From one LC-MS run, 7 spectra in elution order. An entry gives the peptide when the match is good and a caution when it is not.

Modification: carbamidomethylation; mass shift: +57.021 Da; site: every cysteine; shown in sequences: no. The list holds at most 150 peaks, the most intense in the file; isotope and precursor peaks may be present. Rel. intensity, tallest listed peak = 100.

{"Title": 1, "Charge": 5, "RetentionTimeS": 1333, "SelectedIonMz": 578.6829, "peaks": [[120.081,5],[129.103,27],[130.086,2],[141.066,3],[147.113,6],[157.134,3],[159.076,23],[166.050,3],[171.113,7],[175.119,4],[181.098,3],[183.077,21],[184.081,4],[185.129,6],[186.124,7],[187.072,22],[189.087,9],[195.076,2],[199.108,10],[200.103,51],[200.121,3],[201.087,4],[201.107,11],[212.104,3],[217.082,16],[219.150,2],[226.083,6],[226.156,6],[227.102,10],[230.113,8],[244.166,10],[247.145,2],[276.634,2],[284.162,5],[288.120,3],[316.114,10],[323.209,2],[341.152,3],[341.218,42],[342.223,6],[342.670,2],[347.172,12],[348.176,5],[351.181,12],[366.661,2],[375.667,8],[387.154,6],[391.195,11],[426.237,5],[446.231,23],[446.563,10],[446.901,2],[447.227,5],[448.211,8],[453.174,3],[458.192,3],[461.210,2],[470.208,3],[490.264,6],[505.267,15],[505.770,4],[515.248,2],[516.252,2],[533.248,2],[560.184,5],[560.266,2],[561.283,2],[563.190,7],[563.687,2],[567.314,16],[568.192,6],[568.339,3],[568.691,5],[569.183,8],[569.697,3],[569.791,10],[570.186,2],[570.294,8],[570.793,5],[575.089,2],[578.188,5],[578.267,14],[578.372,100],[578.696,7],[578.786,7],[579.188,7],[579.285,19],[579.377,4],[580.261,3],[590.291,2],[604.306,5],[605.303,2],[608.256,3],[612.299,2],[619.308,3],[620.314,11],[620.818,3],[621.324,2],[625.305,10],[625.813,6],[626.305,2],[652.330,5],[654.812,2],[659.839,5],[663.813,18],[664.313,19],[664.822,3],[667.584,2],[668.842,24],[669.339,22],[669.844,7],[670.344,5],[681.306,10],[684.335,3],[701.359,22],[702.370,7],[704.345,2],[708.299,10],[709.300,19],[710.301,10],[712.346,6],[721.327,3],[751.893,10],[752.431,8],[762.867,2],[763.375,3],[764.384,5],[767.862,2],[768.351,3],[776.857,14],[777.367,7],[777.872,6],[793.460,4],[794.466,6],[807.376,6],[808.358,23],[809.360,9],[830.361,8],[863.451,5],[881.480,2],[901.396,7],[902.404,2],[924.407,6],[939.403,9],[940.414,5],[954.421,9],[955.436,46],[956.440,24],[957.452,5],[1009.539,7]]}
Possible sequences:
1. DAEAAKEDAPKAEPEPTEGAEGKPEPPK picked at isotope +1: confident, 99%
Peak labels: y1-H2O at 129.103, y1-NH3 at 130.086, y1 at 147.113, a2 at 159.076, y3++ at 171.113, b2 at 187.072, y2-H2O at 226.156, y2 at 244.166, y5++ at 284.162, a3 at 288.120, b3 at 316.114, y3-H2O at 323.209, y3 at 341.218, y3 isotope at 342.223, b4 at 387.154, int PKAE at 426.237, y13+++ at 446.231, y13+++ isotope at 446.563, y13+++ 2nd isotope at 446.901, b5 at 458.192, y10++ at 505.267, y10++ isotope at 505.770, y11-NH3++ at 561.283, y5 at 567.314, y11++ at 569.791, y11++ isotope at 570.294, y11++ 2nd isotope at 570.793, b12-H2O++ at 590.291, y12++ at 620.314, y12++ isotope at 620.818, y12++ 2nd isotope at 621.324, int PKAEPE at 652.330, b13-H2O++ at 654.812, y13-H2O++ at 659.839, b13++ at 663.813, b13++ isotope at 664.313, y13++ at 668.842, y13++ isotope at 669.339, y13++ 2nd isotope at 669.844, y13++ 3rd isotope at 670.344, b14++ at 712.346, y7 at 752.431, b15-H2O++ at 767.862, b15-NH3++ at 768.351, b15++ at 776.857, b8 at 830.361, y8-H2O at 863.451, y8 at 881.480, b9 at 901.396, b9 isotope at 902.404, y10 at 1009.539

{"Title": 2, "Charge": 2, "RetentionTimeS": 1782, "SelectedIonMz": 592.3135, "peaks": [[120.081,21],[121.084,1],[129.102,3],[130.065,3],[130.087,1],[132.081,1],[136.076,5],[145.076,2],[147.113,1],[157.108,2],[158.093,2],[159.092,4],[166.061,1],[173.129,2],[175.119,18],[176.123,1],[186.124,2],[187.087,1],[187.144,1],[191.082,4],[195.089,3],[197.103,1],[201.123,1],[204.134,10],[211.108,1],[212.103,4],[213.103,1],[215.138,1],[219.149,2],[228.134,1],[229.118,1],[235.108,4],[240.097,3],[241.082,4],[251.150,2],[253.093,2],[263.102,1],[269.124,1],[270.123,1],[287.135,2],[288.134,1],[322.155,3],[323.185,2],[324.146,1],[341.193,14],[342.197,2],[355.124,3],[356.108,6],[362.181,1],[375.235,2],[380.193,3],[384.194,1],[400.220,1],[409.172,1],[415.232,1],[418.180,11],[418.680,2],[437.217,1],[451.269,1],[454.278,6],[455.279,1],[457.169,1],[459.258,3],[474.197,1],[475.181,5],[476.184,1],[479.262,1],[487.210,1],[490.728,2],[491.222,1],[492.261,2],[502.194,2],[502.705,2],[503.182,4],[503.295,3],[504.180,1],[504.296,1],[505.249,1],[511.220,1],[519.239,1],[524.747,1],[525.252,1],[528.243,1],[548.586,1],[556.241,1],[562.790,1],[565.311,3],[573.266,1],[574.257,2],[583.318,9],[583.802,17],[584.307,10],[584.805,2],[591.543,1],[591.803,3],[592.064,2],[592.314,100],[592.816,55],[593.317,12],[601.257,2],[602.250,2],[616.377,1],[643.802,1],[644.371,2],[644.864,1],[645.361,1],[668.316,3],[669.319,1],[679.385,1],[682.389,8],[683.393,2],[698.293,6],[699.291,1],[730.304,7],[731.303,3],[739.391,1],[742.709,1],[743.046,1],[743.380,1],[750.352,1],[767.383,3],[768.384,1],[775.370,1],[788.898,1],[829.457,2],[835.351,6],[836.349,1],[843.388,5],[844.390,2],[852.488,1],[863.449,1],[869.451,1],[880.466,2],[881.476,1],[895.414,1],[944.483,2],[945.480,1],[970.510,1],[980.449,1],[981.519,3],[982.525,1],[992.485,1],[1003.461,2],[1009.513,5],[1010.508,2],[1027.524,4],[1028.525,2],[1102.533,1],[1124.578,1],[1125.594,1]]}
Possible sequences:
1. RGYQYVLER: confident, 99%
Peak labels: imm. Y at 136.076, y1-H2O at 157.108, y1-NH3 at 158.093, y1 at 175.119, y1 isotope at 176.123, b2-NH3 at 197.103, y2-NH3 at 287.135, b6++ at 384.194, y3-NH3 at 400.220, b4 at 505.249, parent-NH3++ at 583.802, parent-NH3++ isotope at 584.307, parent-NH3++ 2nd isotope at 584.805, parent++ at 592.314, parent++ isotope at 592.816, parent++ 2nd isotope at 593.317, b5 at 668.316, b5 isotope at 669.319, y5 at 679.385, a6 at 739.391, b6-NH3 at 750.352, b6 at 767.383, b6 isotope at 768.384, b7-NH3 at 863.449, b7 at 880.466, b7 isotope at 881.476, y7 at 970.510, a8 at 981.519, a8 isotope at 982.525, b8-NH3 at 992.485, b8 at 1009.513, b8 isotope at 1010.508, y8 at 1027.524, y8 isotope at 1028.525

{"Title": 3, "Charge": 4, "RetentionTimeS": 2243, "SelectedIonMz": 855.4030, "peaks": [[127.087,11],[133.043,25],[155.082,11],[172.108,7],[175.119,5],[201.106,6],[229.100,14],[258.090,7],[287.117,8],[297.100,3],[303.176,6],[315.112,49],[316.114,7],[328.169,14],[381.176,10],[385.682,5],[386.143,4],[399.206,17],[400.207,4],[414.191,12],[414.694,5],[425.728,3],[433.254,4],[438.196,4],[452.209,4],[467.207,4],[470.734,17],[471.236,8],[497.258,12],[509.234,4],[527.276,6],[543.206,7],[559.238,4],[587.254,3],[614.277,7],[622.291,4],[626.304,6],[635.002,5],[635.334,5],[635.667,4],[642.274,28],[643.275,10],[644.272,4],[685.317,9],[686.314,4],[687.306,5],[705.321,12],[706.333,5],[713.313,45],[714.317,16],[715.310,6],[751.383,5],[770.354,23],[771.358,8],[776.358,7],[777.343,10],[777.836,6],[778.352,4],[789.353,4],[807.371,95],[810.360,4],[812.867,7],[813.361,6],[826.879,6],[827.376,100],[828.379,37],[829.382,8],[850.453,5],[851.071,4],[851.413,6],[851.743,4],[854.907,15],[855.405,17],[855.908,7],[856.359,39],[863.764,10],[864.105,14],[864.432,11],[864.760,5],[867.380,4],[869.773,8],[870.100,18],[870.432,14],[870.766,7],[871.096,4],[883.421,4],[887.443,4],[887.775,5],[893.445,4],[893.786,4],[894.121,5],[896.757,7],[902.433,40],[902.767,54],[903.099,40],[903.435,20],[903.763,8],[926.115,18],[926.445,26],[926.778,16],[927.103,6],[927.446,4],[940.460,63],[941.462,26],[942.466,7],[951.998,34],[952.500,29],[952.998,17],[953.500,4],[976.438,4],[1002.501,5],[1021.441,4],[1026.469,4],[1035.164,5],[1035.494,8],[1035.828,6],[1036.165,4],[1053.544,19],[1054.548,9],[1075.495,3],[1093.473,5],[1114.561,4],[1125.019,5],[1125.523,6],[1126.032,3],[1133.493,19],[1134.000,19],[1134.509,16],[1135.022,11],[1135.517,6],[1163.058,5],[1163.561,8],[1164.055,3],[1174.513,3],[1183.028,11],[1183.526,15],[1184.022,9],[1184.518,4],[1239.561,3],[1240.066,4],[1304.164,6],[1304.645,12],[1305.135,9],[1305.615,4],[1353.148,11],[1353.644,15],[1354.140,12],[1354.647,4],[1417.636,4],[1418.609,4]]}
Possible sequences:
1. GPCPMVAPGPEGPST[Phospho]PRSQGPQVILGGSEGHGAR picked at isotope +1: likely, 65%
2. GPCPMVAPGPEGPS[Phospho]TPRSQGPQVILGGSEGHGAR picked at isotope +1: unlikely, 35%
The site of the modification is ambiguous.
Peak labels for the first candidate: a2 at 127.087, imm. C(cam) at 133.043, b2 at 155.082, y1 at 175.119, int PM-CO at 201.106, int PM at 229.100, int PC at 258.090, a3 at 287.117, b3-H2O at 297.100, y3 at 303.176, b3 at 315.112, b3 isotope at 316.114, int PMV at 328.169, int PGPE at 381.176, y8++ at 385.682, int PMVA at 399.206, int PMVA isotope at 400.207, y9++ at 414.191, y9++ isotope at 414.694, int PGPEG at 438.196, y10++ at 470.734, y10++ isotope at 471.236, y5 at 497.258, y11++ at 527.276, b5 at 543.206, a6 at 614.277, y6 at 626.304, y19+++ at 635.002, y19+++ isotope at 635.334, y19+++ 2nd isotope at 635.667, b6 at 642.274, b6 isotope at 643.275, a7 at 685.317, a7 isotope at 686.314, b7 at 713.313, b7 isotope at 714.317, y8 at 770.354, y8 isotope at 771.358, b8 at 810.360, y9 at 827.376, y9 isotope at 828.379, y9 2nd isotope at 829.382, y25+++ at 851.071, y25+++ isotope at 851.413, y25+++ 2nd isotope at 851.743, b9 at 867.380, y27+++ at 902.433, y27+++ isotope at 902.767, y27+++ 2nd isotope at 903.099, y27+++ 3rd isotope at 903.435, y28+++ at 926.115, y28+++ isotope at 926.445, y28+++ 2nd isotope at 926.778, y10 at 940.460, y10 isotope at 941.462, y10 2nd isotope at 942.466, y19++ at 951.998, y19++ isotope at 952.500, y19++ 2nd isotope at 952.998, y19++ 3rd isotope at 953.500, y31+++ at 1035.164, y31+++ isotope at 1035.494, y31+++ 2nd isotope at 1035.828, y31+++ 3rd isotope at 1036.165, y11 at 1053.544, y11 isotope at 1054.548, b11 at 1093.473, b22++ at 1133.493, b22++ isotope at 1134.000, b22++ 2nd isotope at 1134.509, y23++ at 1163.058, y23++ isotope at 1163.561, y23++ 2nd isotope at 1164.055, b23-NH3++ at 1174.513, b23++ at 1183.028, b23++ isotope at 1183.526, b23++ 2nd isotope at 1184.022, b23++ 3rd isotope at 1184.518, b24++ at 1239.561, b24++ isotope at 1240.066, b15-H3PO4 at 1417.636

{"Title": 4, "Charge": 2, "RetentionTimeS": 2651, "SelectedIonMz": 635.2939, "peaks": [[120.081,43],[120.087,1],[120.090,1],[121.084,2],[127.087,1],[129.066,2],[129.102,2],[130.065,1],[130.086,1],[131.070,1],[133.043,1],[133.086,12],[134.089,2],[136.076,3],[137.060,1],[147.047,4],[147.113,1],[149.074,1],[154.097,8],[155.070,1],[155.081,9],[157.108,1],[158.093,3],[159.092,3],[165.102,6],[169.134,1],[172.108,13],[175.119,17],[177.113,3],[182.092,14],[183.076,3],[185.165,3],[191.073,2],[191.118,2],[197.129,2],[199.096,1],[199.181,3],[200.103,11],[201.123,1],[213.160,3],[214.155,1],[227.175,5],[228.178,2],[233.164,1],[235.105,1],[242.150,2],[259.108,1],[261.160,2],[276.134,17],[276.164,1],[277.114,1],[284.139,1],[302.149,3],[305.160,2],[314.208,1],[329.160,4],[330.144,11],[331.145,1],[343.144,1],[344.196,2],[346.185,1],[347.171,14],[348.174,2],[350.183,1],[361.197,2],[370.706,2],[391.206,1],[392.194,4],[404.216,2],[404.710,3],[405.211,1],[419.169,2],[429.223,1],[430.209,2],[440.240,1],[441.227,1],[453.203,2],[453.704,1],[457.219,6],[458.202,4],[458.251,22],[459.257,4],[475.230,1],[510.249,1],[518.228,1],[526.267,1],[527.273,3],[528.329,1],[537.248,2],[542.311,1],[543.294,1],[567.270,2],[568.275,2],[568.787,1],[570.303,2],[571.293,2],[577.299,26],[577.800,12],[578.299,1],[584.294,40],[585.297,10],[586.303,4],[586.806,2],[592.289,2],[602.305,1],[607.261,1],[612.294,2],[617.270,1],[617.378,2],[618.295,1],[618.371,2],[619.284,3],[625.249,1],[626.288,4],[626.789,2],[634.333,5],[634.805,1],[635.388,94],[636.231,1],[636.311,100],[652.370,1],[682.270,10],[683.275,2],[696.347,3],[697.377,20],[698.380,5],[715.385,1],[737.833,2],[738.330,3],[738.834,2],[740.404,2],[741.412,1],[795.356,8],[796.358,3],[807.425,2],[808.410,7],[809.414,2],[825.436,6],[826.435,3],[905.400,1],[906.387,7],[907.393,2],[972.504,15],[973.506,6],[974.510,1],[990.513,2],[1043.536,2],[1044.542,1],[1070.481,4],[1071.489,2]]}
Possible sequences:
1. QAFQIGS[Phospho]PWR: confident, 99%
Peak labels: imm. F at 120.081, imm. F isotope at 121.084, y1-H2O at 157.108, y1-NH3 at 158.093, imm. W at 159.092, a2 at 172.108, y1 at 175.119, b2-H2O at 182.092, b2-NH3 at 183.076, b2 at 200.103, int QI-CO at 214.155, int QI at 242.150, int FQ at 276.134, int PW at 284.139, b3-H2O at 329.160, b3-NH3 at 330.144, b3-NH3 isotope at 331.145, b3 at 347.171, b3 isotope at 348.174, y2 at 361.197, y3-H2O at 440.240, y3-NH3 at 441.227, y7-H2O++ at 453.203, y7-H2O++ isotope at 453.704, b4-H2O at 457.219, b4-NH3 at 458.202, y3 at 458.251, y3 isotope at 459.257, b4 at 475.230, y4-H3PO4 at 527.273, b5-H2O at 570.303, b5-NH3 at 571.293, y5-H3PO4 at 584.294, y5-H3PO4 isotope at 585.297, y5-H3PO4 2nd isotope at 586.303, y4 at 625.249, parent-H2O++ at 626.288, parent-H2O++ isotope at 626.789, y5 at 682.270, y5 isotope at 683.275, y6-H3PO4 at 697.377, y6-H3PO4 isotope at 698.380, y6 at 795.356, y6 isotope at 796.358, y7-H3PO4 at 825.436, y7-H3PO4 isotope at 826.435, y7-H2O at 905.400, y7-NH3 at 906.387, y7-NH3 isotope at 907.393, y8-H3PO4 at 972.504, y8-H3PO4 isotope at 973.506, y8-H3PO4 2nd isotope at 974.510, y9-H3PO4 at 1043.536, y9-H3PO4 isotope at 1044.542, y8 at 1070.481, y8 isotope at 1071.489

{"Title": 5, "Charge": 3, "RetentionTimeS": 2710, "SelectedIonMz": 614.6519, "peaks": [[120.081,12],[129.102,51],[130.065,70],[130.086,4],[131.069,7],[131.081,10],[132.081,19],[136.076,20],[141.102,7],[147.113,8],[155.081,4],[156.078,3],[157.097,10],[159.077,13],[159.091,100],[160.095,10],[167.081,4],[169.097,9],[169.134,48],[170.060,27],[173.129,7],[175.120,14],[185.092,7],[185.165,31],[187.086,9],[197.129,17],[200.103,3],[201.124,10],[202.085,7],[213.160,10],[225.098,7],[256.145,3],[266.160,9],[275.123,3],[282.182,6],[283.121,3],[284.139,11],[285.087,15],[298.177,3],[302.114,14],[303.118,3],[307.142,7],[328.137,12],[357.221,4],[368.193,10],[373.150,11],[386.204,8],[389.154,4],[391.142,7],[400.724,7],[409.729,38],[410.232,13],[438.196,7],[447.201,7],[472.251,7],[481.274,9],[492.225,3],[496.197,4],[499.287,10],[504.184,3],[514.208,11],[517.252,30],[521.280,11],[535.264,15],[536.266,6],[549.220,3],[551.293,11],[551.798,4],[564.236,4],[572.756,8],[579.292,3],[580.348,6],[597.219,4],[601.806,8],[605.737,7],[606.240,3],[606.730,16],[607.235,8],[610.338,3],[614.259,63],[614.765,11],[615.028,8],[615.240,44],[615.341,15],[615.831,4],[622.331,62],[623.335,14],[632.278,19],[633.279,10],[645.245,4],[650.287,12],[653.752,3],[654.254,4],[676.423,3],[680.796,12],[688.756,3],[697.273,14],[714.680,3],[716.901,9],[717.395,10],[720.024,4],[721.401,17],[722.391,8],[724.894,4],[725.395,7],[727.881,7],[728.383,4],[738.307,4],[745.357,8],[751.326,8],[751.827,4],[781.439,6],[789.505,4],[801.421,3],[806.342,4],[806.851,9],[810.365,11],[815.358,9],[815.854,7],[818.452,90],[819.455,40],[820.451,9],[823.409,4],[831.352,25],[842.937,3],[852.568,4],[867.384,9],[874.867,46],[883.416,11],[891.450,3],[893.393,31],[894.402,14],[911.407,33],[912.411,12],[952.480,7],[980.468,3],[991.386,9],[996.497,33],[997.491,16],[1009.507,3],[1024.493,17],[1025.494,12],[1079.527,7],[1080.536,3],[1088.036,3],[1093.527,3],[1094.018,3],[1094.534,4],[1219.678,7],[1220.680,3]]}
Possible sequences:
1. SATQSAEITIPVTFQAR and a sodium ion in place of a proton (+21.982 Da), position not fixed by the fragments: probable, 90%
Peak labels: imm. F at 120.081, a2 at 131.081, b2 at 159.077, y1 at 175.120, int PVT at 298.177, y7-H2O++ at 400.724, y7++ at 409.729, y7++ isotope at 410.232, y4 at 521.280, y5 at 622.331, y5 isotope at 623.335, b7 at 697.273, y6 at 721.401, y13++ at 727.881, y13++ isotope at 728.383, y7-NH3 at 801.421, b8 at 810.365, y7 at 818.452, y7 isotope at 819.455, a9 at 883.416, b9-H2O at 893.393, b9-H2O isotope at 894.402, b9 at 911.407, b9 isotope at 912.411, a10 at 996.497, b10 at 1024.493, b10 isotope at 1025.494

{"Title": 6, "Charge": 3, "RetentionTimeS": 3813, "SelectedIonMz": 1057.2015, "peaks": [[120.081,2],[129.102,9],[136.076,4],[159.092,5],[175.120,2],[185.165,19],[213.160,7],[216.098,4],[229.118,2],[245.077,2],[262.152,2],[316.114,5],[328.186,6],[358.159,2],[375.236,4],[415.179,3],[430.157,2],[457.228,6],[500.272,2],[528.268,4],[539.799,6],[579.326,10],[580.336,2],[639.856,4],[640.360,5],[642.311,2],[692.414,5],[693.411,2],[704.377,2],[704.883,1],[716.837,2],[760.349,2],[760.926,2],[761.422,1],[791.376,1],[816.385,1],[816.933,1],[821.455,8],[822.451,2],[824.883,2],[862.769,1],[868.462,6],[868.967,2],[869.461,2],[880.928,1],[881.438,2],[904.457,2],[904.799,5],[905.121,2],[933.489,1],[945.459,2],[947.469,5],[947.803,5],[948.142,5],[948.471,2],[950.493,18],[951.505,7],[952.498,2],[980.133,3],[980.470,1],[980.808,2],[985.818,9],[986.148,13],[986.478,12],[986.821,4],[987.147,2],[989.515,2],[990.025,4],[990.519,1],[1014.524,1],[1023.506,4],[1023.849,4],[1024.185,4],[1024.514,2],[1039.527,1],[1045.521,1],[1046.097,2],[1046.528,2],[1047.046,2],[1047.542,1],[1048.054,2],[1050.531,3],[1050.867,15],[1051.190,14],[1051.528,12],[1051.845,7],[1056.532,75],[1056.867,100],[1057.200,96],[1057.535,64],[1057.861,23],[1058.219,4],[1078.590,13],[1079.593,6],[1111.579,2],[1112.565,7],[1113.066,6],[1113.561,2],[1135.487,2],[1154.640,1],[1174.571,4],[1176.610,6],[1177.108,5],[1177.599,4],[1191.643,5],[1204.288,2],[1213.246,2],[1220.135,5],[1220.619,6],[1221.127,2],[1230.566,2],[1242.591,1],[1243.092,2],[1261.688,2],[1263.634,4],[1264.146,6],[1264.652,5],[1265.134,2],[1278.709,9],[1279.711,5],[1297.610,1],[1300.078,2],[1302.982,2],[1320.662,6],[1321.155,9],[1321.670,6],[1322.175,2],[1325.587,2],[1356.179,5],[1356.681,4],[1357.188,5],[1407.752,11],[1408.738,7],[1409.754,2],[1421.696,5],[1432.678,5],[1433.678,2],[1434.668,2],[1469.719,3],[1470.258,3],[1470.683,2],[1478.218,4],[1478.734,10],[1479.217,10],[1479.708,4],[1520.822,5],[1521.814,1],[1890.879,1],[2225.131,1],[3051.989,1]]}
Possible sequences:
1. VIDEANSSKMDLESQIESLKEELGFLSR picked at isotope +2: confident, 99%
Peak labels: imm. F at 120.081, y1 at 175.120, a2 at 185.165, b2 at 213.160, int SQ at 216.098, int ID at 229.118, int DE at 245.077, y2 at 262.152, int DEA at 316.114, b3 at 328.186, int IDE at 358.159, y3 at 375.236, int DEAN at 430.157, b4 at 457.228, a5 at 500.272, b5 at 528.268, y9++ at 539.799, y5 at 579.326, y11++ at 639.856, y11++ isotope at 640.360, b6 at 642.311, y6 at 692.414, y6 isotope at 693.411, y12++ at 704.377, y12++ isotope at 704.883, b13++ at 716.837, b14++ at 760.349, y13++ at 760.926, y13++ isotope at 761.422, b8 at 816.385, y7 at 821.455, y7 isotope at 822.451, y15++ at 868.462, y15++ isotope at 868.967, y15++ 2nd isotope at 869.461, b16++ at 880.928, b17++ at 945.459, y25+++ at 947.469, y25+++ isotope at 947.803, y25+++ 2nd isotope at 948.142, y25+++ 3rd isotope at 948.471, y8 at 950.493, y8 isotope at 951.505, y26+++ at 985.818, y26+++ isotope at 986.148, y26+++ 2nd isotope at 986.478, y26+++ 3rd isotope at 986.821, y17++ at 989.515, y17++ isotope at 990.025, y17++ 2nd isotope at 990.519, y27+++ at 1023.506, y27+++ isotope at 1023.849, y27+++ 2nd isotope at 1024.185, y27+++ 3rd isotope at 1024.514, y18++ at 1047.046, y18++ isotope at 1047.542, parent-H2O+++ at 1050.531, parent-NH3+++ at 1050.867, parent+++ at 1056.532, parent+++ isotope at 1056.867, parent+++ 2nd isotope at 1057.200, parent+++ 3rd isotope at 1057.535, y9 at 1078.590, y9 isotope at 1079.593, y19++ at 1112.565, y19++ isotope at 1113.066, y19++ 2nd isotope at 1113.561, y20++ at 1176.610, y20++ isotope at 1177.108, y20++ 2nd isotope at 1177.599, y21++ at 1220.135, y11-NH3 at 1261.688, y22++ at 1263.634, y22++ isotope at 1264.146, y22++ 2nd isotope at 1264.652, y11 at 1278.709, y11 isotope at 1279.711, y23++ at 1320.662, y23++ isotope at 1321.155, y24++ at 1356.179, y24++ isotope at 1356.681, y24++ 2nd isotope at 1357.188, y12 at 1407.752, b13 at 1432.678, b13 isotope at 1433.678, y26-NH3++ at 1469.719, y26++ at 1478.218, y13 at 1520.822, y13 isotope at 1521.814

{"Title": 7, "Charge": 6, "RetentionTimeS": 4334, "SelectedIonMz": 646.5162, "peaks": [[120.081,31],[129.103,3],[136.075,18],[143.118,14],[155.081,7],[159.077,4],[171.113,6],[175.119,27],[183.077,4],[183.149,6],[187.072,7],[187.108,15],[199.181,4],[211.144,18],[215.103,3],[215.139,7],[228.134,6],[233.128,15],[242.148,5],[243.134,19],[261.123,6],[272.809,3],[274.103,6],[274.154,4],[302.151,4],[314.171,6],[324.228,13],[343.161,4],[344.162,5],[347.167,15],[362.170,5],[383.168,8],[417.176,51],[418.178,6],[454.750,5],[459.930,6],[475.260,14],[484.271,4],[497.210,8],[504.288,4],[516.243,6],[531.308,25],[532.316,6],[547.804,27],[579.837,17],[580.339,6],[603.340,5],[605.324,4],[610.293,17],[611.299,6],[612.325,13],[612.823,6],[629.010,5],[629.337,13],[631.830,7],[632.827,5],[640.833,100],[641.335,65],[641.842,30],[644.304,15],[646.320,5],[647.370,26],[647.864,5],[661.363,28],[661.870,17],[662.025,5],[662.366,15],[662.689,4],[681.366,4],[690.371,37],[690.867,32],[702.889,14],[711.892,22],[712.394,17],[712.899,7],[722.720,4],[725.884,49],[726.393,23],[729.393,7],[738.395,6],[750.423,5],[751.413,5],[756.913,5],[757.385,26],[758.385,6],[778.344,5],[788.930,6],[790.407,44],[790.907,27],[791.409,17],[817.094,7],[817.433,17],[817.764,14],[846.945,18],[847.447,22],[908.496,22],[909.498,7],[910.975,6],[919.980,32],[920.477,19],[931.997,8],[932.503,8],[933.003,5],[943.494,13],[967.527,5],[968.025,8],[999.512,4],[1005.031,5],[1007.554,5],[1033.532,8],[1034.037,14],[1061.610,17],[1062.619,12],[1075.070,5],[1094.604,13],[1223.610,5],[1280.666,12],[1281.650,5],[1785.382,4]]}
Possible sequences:
1. SGTHNIKPLLPYTPGFDVAGIIEAVGESVSAFKKGDR picked at isotope +3: confident, 99%
Peak labels: imm. F at 120.081, imm. Y at 136.075, int VA-CO at 143.118, int PG at 155.081, int GT at 159.077, int VA at 171.113, y1 at 175.119, int PL-CO at 183.149, int GE at 187.072, int SV at 187.108, int PL at 211.144, int DV at 215.103, int IE-CO at 215.139, int NI at 228.134, int PY-CO at 233.128, int AGI at 242.148, int IE at 243.134, int PY at 261.123, int GES at 274.103, int PGF at 302.151, int IEA at 314.171, int PLL at 324.228, int DVAG at 343.161, int PYT-H2O at 344.162, y3 at 347.167, int PYT at 362.170, b4 at 383.168, int PGFD at 417.176, int PGFD isotope at 418.178, y8++ at 454.750, y4 at 475.260, b5 at 497.210, y9++ at 504.288, int PYTPG at 516.243, b10++ at 531.308, y10++ at 547.804, b11++ at 579.837, b11++ isotope at 580.339, b6 at 610.293, b6 isotope at 611.299, y11++ at 612.325, y11++ isotope at 612.823, y12-H2O++ at 631.830, y12++ at 640.833, y12++ isotope at 641.335, y12++ 2nd isotope at 641.842, b12++ at 661.363, b12++ isotope at 661.870, b12++ 2nd isotope at 662.366, y13-H2O++ at 681.366, y13++ at 690.371, y13++ isotope at 690.867, b13-H2O++ at 702.889, b13++ at 711.892, b13++ isotope at 712.394, b13++ 2nd isotope at 712.899, y14++ at 725.884, b7 at 738.395, y6 at 750.423, b14-H2O++ at 751.413, b15++ at 788.930, y15++ at 790.407, y15++ isotope at 790.907, y15++ 2nd isotope at 791.409, y24+++ at 817.094, b8-H2O at 817.433, y16++ at 846.945, y16++ isotope at 847.447, y8 at 908.496, y8 isotope at 909.498, b17-H2O++ at 910.975, b17++ at 919.980, b17++ isotope at 920.477, y18++ at 931.997, y18++ isotope at 932.503, y18++ 2nd isotope at 933.003, y19++ at 967.527, y19++ isotope at 968.025, b19++ at 1005.031, y9 at 1007.554, b20++ at 1033.532, b20++ isotope at 1034.037, b10 at 1061.610, b10 isotope at 1062.619, y10 at 1094.604, y12 at 1280.666

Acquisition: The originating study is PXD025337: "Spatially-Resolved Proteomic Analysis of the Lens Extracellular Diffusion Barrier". The biological material was derived from Bos taurus. The study characterises proteins that may form the extracellular diffusion barrier in the bovine lens. Three regions of the lens cortex, defined by dye penetration, were isolated by laser capture microdissection. Soluble and insoluble protein fractions from each region were compared by quantitative proteomics. The digesting enzyme was trypsin. Measured on Q Exactive Plus (HCD).